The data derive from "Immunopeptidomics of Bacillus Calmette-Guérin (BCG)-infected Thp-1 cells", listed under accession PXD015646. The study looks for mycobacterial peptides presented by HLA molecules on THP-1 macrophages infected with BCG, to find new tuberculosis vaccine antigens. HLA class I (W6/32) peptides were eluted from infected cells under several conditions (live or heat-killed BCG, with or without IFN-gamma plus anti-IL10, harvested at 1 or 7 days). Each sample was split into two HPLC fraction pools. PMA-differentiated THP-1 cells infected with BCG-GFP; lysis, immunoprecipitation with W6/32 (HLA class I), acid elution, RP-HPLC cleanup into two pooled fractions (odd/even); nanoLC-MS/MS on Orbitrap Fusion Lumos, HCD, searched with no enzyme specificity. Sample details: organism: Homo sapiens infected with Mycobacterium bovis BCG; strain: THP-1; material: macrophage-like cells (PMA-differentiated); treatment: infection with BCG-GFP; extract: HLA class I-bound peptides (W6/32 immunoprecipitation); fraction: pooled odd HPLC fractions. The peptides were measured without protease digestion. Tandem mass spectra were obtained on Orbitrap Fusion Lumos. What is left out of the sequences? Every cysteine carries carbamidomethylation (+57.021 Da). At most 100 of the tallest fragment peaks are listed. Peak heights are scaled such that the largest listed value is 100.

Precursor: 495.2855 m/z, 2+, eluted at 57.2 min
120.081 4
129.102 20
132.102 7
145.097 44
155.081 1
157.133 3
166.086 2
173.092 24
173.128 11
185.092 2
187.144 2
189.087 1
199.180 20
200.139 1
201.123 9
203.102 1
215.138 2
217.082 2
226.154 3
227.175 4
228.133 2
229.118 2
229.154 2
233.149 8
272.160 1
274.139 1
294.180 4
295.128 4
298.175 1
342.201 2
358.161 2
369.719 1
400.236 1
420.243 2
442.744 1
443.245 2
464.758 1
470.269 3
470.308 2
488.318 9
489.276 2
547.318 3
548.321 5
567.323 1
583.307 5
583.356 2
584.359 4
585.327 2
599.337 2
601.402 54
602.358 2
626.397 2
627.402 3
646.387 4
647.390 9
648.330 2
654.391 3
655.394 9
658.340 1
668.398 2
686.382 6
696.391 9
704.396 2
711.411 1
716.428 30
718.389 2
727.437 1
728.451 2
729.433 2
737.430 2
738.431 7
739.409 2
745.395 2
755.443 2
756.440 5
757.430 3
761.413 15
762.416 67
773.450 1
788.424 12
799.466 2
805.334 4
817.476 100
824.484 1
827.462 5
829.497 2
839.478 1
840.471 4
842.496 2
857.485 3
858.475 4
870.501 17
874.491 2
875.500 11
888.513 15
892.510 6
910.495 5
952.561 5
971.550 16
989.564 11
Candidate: TATDIRVTL
Confidence: almost certain
Other contenders: none close
Modifications: none
Elemental formula: C42H76N12O15
Precursor mass error: +1.1 ppm
Matched intensity: 50%
Backbone bonds with an ion: 7 of 8
Measured neutral mass: 988.556 Da
Order not fixed by the main ion series: R6-V7
Matched peaks:
mz,ion
132.10,y1
145.10,a2
155.08,b2-18
173.09,b2
173.13,internal VT-28
189.09,internal TD-28
201.12,internal VT
215.14,y2-18
217.08,internal TD
229.12,internal DI
233.15,y2
274.14,b3
400.24,y7-18^2+
470.31,y4-18
488.32,y4
601.40,y5
716.43,y6
739.41,b7-18
799.47,y7-18
817.48,y7
870.50,y8-18
888.51,y8
989.56,precursor
Likely also present: LIDVARTSL (2+, m/z 494.30): b2 227.18, b3 342.20, y5 547.32, y6 646.39, y7 761.41, y8 874.49